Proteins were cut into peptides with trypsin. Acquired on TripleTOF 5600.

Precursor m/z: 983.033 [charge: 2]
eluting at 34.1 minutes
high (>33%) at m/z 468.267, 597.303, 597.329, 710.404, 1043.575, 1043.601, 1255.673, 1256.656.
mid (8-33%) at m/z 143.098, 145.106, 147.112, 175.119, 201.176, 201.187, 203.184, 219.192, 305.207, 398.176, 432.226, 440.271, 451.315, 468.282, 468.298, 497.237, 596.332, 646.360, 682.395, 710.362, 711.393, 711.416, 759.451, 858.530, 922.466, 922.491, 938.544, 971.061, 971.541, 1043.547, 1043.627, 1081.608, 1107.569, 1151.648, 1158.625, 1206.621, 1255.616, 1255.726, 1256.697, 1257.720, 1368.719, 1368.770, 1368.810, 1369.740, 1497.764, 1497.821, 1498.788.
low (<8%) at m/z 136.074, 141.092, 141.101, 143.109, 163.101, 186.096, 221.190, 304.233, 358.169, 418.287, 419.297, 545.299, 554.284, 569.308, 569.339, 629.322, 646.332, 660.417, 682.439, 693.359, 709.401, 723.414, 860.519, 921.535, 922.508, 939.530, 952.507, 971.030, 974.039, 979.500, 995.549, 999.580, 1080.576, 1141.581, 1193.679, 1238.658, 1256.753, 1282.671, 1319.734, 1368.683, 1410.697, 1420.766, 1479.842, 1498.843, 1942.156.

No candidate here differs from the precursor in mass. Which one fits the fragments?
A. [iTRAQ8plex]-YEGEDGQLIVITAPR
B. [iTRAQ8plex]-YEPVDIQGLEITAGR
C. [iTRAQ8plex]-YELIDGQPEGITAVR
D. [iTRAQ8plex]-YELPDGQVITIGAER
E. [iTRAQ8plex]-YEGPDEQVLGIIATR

It's D: [iTRAQ8plex]-YELPDGQVITIGAER.

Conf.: 0.99
Explained peaks: Y immonium at 136.074, y1 at 175.119, y3-NH3 at 358.169, y4 at 432.226, b1 at 468.282, internal PDGQV at 497.237, y5 at 545.299, a2 at 569.339, b2 at 597.329, y6-NH3 at 629.322, y6 at 646.360, a3 at 682.395, b3 at 710.404, y7 at 759.451, b5 at 922.491, precursor-H2O^2 at 974.039, b6 at 979.500, y10 at 1043.575, b7 at 1107.569, y11-NH3 at 1141.581, y11 at 1158.625, b8 at 1206.621, y12-NH3 at 1238.658, y12 at 1255.673, b9 at 1319.734, y13 at 1368.770, b10 at 1420.766, y14 at 1497.764